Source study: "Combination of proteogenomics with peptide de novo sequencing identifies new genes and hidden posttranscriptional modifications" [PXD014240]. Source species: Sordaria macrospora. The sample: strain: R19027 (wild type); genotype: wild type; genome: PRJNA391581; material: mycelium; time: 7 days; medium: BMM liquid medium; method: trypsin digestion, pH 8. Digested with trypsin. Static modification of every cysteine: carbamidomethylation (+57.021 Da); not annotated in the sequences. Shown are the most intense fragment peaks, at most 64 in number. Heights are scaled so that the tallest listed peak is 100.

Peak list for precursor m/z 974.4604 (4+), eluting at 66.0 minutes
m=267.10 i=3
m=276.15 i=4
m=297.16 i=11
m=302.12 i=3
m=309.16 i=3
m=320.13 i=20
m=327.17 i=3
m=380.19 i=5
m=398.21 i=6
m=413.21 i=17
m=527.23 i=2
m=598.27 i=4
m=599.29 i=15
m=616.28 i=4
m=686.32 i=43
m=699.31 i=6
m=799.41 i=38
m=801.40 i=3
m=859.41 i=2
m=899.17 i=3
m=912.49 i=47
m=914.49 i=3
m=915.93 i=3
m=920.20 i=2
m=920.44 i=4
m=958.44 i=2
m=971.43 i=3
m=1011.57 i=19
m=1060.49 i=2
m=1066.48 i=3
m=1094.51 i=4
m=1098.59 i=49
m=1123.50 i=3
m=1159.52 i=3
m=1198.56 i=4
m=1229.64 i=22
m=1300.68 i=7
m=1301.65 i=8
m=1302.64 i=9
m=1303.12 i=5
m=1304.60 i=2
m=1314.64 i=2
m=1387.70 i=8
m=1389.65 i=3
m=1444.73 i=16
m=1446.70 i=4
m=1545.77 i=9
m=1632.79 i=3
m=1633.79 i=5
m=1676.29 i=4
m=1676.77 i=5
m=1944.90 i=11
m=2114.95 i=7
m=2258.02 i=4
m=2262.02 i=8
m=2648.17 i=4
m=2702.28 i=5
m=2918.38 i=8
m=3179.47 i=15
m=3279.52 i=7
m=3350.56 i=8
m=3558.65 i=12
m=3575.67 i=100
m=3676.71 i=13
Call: AM(+15.99)TPQATGGFSQVGQRPMASNESTGSAMSVLLSWHEK
Estimated probability: 0.99
Elemental formula: C164H260N48O56S3
Calculated monoisotopic mass: 3893.8135 Da
Mass error: -0.3 ppm
Matched intensity: 80%
Backbone bonds with an ion: 20 of 36
Protein match: Actin-related protein 2/3 complex subunit 5 (SMACR_09493, A0A8S8Z9M2)
Residues whose order the peaks leave open: A1-M2, P4-Q5, T7-Q12, V13-R16, P17-E22, E36-K37
Fragment ions:
m=267.10 i=3 ?
m=276.15 i=4 y2
m=297.16 i=11 internal-PQA
m=302.12 i=3 b3-H2O
m=309.16 i=3 internal-TPQ-H2O
m=320.13 i=20 b3
m=327.17 i=3 internal-TPQ
m=380.19 i=5 ?
m=398.21 i=6 internal-TPQA
m=413.21 i=17 y3
m=527.23 i=2 b5-H2O
m=598.27 i=4 b6-H2O
m=599.29 i=15 y4
m=616.28 i=4 b6
m=686.32 i=43 y5
m=699.31 i=6 b7-H2O
m=799.41 i=38 y6
m=801.40 i=3 ?
m=859.41 i=2 ?
m=899.17 i=3 ?
m=912.49 i=47 y7
m=914.49 i=3 ?
m=915.93 i=3 ?
m=920.20 i=2 ?
m=920.44 i=4 ?
m=958.44 i=2 b19-NH3++
m=971.43 i=3 ?
m=1011.57 i=19 y8
m=1060.49 i=2 ?
m=1066.48 i=3 ?
m=1094.51 i=4 ?
m=1098.59 i=49 y9
m=1123.50 i=3 b22-NH3++
m=1159.52 i=3 ?
m=1198.56 i=4 ?
m=1229.64 i=22 y10
m=1300.68 i=7 y11
m=1301.65 i=8 ?
m=1302.64 i=9 ?
m=1303.12 i=5 ?
m=1304.60 i=2 ?
m=1314.64 i=2 ?
m=1387.70 i=8 y12
m=1389.65 i=3 ?
m=1444.73 i=16 y13
m=1446.70 i=4 ?
m=1545.77 i=9 y14
m=1632.79 i=3 y15
m=1633.79 i=5 b16
m=1676.29 i=4 ?
m=1676.77 i=5 ?
m=1944.90 i=11 y18-H2O
m=2114.95 i=7 ?
m=2258.02 i=4 ?
m=2262.02 i=8 ?
m=2648.17 i=4 b27-H2O
m=2702.28 i=5 y25
m=2918.38 i=8 ?
m=3179.47 i=15 ?
m=3279.52 i=7 y31
m=3350.56 i=8 y32
m=3558.65 i=12 y34-NH3
m=3575.67 i=100 y34
m=3676.71 i=13 y35